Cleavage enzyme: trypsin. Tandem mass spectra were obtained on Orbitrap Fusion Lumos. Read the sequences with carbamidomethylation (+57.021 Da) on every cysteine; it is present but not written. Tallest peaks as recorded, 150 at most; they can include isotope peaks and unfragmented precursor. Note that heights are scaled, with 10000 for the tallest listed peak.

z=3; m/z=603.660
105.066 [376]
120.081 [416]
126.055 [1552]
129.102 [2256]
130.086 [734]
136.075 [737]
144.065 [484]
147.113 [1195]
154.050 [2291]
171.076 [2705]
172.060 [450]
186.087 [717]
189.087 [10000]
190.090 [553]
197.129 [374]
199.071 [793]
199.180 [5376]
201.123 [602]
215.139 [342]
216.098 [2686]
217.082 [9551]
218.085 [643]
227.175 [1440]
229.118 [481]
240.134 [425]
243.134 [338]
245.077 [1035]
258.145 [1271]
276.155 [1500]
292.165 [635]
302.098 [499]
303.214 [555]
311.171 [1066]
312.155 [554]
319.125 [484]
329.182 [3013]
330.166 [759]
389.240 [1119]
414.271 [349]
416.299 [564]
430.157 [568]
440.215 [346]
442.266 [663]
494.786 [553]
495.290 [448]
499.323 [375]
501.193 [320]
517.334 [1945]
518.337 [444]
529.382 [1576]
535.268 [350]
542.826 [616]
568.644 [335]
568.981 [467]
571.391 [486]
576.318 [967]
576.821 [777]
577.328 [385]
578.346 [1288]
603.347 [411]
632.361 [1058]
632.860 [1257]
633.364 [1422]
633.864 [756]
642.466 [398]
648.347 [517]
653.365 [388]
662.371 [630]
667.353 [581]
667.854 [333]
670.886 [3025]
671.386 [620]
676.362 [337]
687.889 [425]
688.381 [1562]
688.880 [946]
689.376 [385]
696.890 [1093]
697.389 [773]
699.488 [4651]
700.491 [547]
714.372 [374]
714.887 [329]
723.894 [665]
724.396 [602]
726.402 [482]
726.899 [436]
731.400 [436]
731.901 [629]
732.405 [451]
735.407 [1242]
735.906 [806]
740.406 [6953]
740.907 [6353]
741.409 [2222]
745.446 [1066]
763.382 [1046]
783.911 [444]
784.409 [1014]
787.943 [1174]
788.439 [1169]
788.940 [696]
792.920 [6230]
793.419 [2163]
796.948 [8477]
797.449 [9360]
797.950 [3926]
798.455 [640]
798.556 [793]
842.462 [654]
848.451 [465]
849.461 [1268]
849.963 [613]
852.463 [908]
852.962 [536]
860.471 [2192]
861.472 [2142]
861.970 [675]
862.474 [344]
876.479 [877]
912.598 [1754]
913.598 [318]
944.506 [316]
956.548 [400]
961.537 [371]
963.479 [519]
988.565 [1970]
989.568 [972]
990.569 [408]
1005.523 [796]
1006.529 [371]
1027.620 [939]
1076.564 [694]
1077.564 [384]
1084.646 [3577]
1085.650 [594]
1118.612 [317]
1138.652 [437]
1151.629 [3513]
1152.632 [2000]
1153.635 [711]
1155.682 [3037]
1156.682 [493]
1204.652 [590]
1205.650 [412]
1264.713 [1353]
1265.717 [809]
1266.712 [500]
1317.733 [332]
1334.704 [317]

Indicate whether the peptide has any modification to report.
None.

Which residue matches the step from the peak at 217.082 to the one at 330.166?
Taking the difference yields 113.084, in agreement with leucine or isoleucine (L/I), residue mass 113.084.

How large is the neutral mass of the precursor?
It is 1807.958 Da, since (m/z − 1.00728) × 3 gives that value.

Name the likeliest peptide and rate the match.
SELSQIYKDIDKLEK [almost certain]

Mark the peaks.
y1-H2O at 129.10, y1-NH3 at 130.09, immonium Y at 136.08, y1 at 147.11, a2 at 189.09, a2 iso1 at 190.09, b2-H2O at 199.07, LS internal at 201.12, EL-CO internal at 215.14, SQ internal at 216.10, b2 at 217.08, b2 iso1 at 218.09, DI internal at 229.12, EL internal at 243.13, y2-H2O at 258.15, y2 at 276.16, YK internal at 292.17, LSQ-H2O internal at 311.17, b3-H2O at 312.16, LSQ internal at 329.18, b3 at 330.17, y3 at 389.24, LSQI internal at 442.27, y8++ at 494.79, y8++ iso1 at 495.29, y4-H2O at 499.32, y4 at 517.33, y4 iso1 at 518.34, y9++ at 576.32, y9++ iso1 at 576.82, y9++ iso2 at 577.33, y5 at 632.36, y10++ at 632.86, y10++ iso1 at 633.36, y10++ iso2 at 633.86, y11-H2O++ at 687.89, y11-NH3++ at 688.38, y11-NH3++ iso1 at 688.88, y11-NH3++ iso2 at 689.38, y11++ at 696.89, y11++ iso1 at 697.39, y12-H2O++ at 731.40, y12-H2O++ iso1 at 731.90, y12-H2O++ iso2 at 732.41, y12++ at 740.41, y12++ iso1 at 740.91, y12++ iso2 at 741.41, y6 at 745.45, y13-H2O++ at 787.94, y13-H2O++ iso1 at 788.44, y13-H2O++ iso2 at 788.94, y13++ at 796.95, y13++ iso1 at 797.45, y13++ iso2 at 797.95, y13++ iso3 at 798.46, y7-H2O at 842.46, y14-H2O++ at 852.46, y14-H2O++ iso1 at 852.96, y7 at 860.47, y7 iso1 at 861.47, y7 iso2 at 862.47, y8 at 988.57, y8 iso1 at 989.57, y8 iso2 at 990.57, y9 at 1151.63, y9 iso1 at 1152.63, y9 iso2 at 1153.64, y10 at 1264.71, y10 iso1 at 1265.72, y10 iso2 at 1266.71

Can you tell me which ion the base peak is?
That's a2 at m/z 189.087, in other words the first 2 residues (SE), charge 1+, minus CO.

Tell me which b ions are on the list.
b2 and b3.